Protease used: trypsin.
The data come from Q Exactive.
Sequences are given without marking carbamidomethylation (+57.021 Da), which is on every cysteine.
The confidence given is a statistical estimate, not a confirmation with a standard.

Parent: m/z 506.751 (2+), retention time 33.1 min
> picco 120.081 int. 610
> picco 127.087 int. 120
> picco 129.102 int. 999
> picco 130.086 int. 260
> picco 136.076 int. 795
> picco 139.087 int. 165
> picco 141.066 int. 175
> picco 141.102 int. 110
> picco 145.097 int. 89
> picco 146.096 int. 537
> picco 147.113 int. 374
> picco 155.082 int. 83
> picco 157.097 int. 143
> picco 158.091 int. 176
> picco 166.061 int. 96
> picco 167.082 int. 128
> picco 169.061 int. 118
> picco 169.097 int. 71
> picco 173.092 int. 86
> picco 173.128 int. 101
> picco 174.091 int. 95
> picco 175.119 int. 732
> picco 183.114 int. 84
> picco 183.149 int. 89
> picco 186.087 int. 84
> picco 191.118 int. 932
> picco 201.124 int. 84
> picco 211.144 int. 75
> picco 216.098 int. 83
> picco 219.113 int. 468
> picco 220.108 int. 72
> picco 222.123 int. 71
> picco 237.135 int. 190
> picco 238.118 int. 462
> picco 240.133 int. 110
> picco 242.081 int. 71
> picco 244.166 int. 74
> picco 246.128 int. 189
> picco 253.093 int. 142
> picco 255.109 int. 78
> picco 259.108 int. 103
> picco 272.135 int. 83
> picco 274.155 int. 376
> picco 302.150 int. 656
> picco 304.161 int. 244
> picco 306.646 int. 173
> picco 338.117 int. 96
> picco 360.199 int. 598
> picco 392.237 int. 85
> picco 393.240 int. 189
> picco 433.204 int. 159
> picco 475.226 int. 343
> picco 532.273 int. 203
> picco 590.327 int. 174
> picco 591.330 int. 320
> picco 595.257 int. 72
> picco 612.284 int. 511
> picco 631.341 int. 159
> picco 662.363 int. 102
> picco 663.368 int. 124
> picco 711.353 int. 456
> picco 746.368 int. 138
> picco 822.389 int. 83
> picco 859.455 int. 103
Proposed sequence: (+26.02)-FQVHDANR (probable)
Bonds covered: 6 of 7 | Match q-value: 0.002
Fragment annotation: y1 (175.119); y3 (360.199); y4 (475.226); y4(2+) (238.118); y5 (612.284); y5(2+) (306.646); y6 (711.353); b1 (174.091); b2 (302.150); y1-NH3 (158.091); y2-NH3 (272.135); y5-NH3 (595.257); y7-NH3 (822.389); a1 (146.096); a2 (274.155); immonium F (120.081)